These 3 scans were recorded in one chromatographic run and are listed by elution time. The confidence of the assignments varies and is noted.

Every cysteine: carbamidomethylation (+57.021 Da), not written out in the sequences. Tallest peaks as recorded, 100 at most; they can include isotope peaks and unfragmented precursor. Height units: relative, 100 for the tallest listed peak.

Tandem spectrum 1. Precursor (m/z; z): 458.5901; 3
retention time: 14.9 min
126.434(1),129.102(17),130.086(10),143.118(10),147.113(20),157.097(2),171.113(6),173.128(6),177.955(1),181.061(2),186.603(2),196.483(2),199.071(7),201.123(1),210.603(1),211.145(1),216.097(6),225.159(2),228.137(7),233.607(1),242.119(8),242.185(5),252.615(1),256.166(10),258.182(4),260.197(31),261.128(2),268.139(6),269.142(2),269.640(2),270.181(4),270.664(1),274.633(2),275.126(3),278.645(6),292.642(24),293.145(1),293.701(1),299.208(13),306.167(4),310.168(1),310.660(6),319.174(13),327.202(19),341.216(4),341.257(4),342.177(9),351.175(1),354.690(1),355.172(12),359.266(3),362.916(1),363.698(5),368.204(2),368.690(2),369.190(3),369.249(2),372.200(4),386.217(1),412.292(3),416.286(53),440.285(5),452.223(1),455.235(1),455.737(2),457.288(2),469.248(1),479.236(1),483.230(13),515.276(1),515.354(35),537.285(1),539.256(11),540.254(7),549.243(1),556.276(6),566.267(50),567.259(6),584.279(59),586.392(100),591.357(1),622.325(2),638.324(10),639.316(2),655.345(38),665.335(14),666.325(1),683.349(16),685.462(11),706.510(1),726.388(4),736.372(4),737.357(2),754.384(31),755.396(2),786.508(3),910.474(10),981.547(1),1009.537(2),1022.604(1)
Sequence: not identified

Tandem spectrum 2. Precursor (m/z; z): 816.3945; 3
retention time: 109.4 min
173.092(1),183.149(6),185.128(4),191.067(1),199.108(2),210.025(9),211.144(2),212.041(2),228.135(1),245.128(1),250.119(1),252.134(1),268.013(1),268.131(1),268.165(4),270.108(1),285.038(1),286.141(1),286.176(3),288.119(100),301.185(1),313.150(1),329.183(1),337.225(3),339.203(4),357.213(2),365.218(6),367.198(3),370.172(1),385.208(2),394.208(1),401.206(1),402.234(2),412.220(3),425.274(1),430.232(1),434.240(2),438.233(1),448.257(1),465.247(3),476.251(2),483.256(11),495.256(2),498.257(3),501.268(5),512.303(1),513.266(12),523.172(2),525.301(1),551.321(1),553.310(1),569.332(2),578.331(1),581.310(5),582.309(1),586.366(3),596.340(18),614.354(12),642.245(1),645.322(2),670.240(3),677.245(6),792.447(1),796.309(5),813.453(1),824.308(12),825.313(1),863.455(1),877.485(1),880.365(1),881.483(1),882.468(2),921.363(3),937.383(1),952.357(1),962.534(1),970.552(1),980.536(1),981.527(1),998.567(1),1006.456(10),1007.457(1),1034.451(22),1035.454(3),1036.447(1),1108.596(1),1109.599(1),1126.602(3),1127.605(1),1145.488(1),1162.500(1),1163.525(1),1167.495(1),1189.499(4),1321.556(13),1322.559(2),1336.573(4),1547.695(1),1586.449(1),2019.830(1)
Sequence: no reliable match

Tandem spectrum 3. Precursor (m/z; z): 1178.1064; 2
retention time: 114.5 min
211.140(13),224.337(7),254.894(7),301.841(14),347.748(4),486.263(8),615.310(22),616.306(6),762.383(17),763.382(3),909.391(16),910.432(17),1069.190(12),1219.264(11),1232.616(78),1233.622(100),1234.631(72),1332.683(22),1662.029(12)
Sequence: unknown

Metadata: organism=Sordaria macrospora. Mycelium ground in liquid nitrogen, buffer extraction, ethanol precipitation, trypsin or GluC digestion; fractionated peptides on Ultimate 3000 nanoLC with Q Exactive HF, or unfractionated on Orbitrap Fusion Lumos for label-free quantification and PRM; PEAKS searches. Experimental condition: strain: R19027 (wild type); genotype: wild type; genome: PRJNA391581; material: mycelium; time: 7 days; medium: BMM liquid medium; method: trypsin digestion, pH 8. The digesting enzyme was trypsin.